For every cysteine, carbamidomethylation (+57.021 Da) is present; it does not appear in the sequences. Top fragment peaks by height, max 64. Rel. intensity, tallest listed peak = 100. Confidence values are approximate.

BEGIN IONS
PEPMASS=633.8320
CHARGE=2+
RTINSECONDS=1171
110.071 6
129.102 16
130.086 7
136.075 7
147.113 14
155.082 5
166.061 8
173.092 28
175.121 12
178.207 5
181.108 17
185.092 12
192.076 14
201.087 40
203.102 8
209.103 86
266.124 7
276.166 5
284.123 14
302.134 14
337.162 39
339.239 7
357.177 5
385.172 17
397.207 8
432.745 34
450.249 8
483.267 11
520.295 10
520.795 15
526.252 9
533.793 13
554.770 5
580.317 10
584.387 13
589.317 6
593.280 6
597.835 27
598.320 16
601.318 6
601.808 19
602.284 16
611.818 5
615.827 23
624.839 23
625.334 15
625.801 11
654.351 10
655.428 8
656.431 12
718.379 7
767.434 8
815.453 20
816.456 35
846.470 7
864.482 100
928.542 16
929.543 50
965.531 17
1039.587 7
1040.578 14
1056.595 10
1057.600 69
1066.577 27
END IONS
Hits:
- AETTPLKESYK (confidence 99%)
Modifications: none; Calculated monoisotopic mass: 1265.6503 Da; Share of listed intensity explained: 39%; Cleavages seen: 9 of 10; Order taken from the database: S9-Y10
Peak identities:
129.102 → y1-H2O+
130.086 → y1-NH3+
136.075 → imm Y
147.113 → y1+
173.092 → a2+
201.087 → b2+
284.123 → b3-H2O+
302.134 → b3+
339.239 → internal-PLK
385.172 → b4-H2O+
397.207 → y3+
432.745 → y7++
483.267 → y8++
526.252 → y4+
533.793 → y9++
598.320 → y10++
654.351 → y5+
718.379 → internal-PLKESY
767.434 → y6+
846.470 → y7-H2O+
864.482 → y7+
965.531 → y8+
1066.577 → y9+

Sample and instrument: Conditions of this sample: run type: standard. Precursor fragmentation: HCD. These are synthetic peptides, not a digest.